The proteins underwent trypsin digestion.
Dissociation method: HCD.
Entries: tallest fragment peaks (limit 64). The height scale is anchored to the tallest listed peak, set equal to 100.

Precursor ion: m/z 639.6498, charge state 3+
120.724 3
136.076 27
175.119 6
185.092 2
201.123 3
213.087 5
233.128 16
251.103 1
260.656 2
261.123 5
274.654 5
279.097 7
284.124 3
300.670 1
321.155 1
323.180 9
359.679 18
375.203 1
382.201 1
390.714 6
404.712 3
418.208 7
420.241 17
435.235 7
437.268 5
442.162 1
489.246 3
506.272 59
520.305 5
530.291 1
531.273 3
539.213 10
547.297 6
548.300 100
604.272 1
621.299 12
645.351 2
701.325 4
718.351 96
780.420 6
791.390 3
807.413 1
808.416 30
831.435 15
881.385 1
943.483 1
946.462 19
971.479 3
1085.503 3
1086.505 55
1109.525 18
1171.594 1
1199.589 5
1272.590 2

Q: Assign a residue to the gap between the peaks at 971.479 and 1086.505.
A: The distance between the peaks is 115.026, which fits the residue mass of aspartate (D), 115.027.

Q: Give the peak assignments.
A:
mz,ion
136.076,imm(Y)
175.119,y1
185.092,internal-PD-CO
213.087,internal-PD
233.128,internal-PY-CO
251.103,internal-YD-CO
261.123,internal-PY
279.097,internal-YD
284.124,internal-PDA
321.155,y2-NH3
359.679,y6 2+
418.208,y3-NH3
420.241,b1
435.235,y3
442.162,internal-YYD
489.246,y4-NH3
506.272,y4
520.305,a2
530.291,b2-H2O
531.273,b2-NH3
539.213,internal-PYYD
548.300,b2
604.272,y5-NH3
621.299,y5
645.351,b3
701.325,y6-NH3
718.351,y6
780.420,a4
791.390,b4-NH3
808.416,b4
831.435,y7
943.483,a5
946.462,y8
971.479,b5
1086.505,b6
1109.525,y9
1171.594,a7
1199.589,b7
1272.590,y10

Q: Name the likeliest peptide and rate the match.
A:
* (+304.21)-DQPYYDIPDAPYR (prob. 99%)